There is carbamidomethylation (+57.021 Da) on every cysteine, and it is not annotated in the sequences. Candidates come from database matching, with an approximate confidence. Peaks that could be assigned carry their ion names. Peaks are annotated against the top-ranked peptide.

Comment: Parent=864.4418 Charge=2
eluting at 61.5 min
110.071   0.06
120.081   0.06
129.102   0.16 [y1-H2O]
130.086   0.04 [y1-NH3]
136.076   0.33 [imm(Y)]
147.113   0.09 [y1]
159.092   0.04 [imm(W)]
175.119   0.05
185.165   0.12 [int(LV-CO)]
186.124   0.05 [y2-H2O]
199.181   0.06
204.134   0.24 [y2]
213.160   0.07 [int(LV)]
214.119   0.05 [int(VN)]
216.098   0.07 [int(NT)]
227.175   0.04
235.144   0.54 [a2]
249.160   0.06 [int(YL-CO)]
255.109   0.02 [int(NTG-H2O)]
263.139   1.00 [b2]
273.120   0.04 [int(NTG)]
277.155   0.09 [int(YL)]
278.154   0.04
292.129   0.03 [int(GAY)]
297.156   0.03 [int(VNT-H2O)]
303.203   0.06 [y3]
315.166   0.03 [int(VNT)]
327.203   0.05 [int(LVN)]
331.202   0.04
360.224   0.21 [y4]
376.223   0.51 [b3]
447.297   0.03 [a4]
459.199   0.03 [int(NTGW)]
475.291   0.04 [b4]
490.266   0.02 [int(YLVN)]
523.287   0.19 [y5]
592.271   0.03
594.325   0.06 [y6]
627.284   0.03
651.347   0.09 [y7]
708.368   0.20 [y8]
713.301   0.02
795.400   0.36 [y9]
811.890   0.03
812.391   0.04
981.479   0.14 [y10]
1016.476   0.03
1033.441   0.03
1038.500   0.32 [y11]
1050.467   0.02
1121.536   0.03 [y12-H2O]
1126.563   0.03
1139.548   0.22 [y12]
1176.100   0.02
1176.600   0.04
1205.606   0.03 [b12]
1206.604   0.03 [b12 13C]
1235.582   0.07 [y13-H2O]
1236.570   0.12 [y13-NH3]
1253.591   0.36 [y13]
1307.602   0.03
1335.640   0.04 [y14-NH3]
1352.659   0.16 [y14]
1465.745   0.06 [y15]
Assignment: VYLVNTGWSGGAYGVGK [99%]
Modifications: none | Elemental formula: C80H118N20O23 | Share of listed intensity explained: 90% | Bond coverage: 15 of 16 | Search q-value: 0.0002

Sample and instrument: Proteins were subjected to digestion with trypsin. Run on Orbitrap Exploris 480, fragmented with HCD.